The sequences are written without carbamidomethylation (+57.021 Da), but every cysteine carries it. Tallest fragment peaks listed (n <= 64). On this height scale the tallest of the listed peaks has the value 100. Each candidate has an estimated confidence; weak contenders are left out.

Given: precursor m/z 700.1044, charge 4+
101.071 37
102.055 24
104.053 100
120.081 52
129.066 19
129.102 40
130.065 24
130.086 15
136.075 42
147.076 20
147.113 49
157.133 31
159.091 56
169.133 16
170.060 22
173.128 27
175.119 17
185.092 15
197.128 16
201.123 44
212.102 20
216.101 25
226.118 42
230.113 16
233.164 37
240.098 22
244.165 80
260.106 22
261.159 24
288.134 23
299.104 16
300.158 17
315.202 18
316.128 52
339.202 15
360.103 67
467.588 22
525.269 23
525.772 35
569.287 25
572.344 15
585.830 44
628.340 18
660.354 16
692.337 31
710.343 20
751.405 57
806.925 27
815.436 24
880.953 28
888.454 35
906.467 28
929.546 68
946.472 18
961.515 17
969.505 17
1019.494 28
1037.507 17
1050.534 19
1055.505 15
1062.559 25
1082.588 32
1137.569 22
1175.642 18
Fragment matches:
mz,ion
147.113,y(1)
244.165,y(2)
660.354,y(5)
961.515,y(8)
1062.559,y(9)
1175.642,y(10)
467.588,y(12)³⁺
751.405,y(13)²⁺
815.436,y(14)²⁺
880.953,y(15)²⁺
946.472,y(16)²⁺
710.343,b(6)
906.467,b(8)
1037.507,b(9)
129.102,y(1)-H2O
130.086,y(1)-NH3
806.925,y(14)-NH3²⁺
240.098,b(2)-H2O
692.337,b(6)-H2O
888.454,b(8)-H2O
1019.494,b(9)-H2O
102.055,a(1)
230.113,a(2)
339.202,int(PQL)
101.071,imm(Q)
104.053,imm(M)
Candidates, best first:
1) EQTLHTPVMMQTPQLTSTIMREPK | secure
Explained intensity: 42%; Protein's organism: Homo sapiens; Stretches of unproven order: E1-T6, P7-V8, P13-Q14, S17-I19, M20-E22

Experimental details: The sample originates from Homo sapiens. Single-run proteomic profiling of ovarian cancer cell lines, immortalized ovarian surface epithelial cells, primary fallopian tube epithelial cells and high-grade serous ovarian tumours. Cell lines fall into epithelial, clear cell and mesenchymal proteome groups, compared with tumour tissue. The sample: material: cell line; strain: TYKNUCP. For digestion, trypsin was used. Ions fragmented via HCD.